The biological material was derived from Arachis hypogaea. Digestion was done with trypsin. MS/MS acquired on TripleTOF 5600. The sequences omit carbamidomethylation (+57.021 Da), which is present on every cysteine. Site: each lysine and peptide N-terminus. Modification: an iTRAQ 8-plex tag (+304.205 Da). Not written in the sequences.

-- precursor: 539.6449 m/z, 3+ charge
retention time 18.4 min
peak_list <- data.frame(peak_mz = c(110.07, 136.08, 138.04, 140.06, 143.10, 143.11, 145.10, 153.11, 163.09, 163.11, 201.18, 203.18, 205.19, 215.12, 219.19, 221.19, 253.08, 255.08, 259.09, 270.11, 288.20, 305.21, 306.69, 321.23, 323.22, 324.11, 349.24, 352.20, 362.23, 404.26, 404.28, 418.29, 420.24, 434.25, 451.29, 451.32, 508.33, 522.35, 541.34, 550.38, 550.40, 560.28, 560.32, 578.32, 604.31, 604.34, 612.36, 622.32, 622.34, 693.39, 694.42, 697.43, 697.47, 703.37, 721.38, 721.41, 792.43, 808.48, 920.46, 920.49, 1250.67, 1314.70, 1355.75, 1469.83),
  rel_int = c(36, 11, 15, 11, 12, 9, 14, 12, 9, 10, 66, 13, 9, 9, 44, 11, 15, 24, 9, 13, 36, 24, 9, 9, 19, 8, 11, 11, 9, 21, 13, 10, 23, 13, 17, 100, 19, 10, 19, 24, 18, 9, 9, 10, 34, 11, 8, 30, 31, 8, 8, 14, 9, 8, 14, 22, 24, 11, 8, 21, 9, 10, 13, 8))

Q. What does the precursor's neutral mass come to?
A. Subtract 1.00728 from the m/z and multiply the result by 3: 1615.913 Da.

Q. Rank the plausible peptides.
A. DTTVAQFVK
Posterior probability: 99%

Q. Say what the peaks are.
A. {"305.21": "tag ion", "349.24": "y3^2", "420.24": "b1", "451.32": "y1", "550.38": "y2", "604.31": "b3-H2O", "622.34": "b3", "697.47": "y3", "703.37": "b4-H2O", "721.41": "b4", "792.43": "b5", "808.48": "y4-NH3", "920.49": "b6"}

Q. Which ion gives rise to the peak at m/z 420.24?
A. The annotation at m/z 420.24 is b1, which stands for the first residue (D), charge 1+.

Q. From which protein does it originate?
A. RRM domain-containing protein (Ahy_B05g074493, A0A444YZC7), residues 2284 to 2292.

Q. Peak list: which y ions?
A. y1, y2 and y3.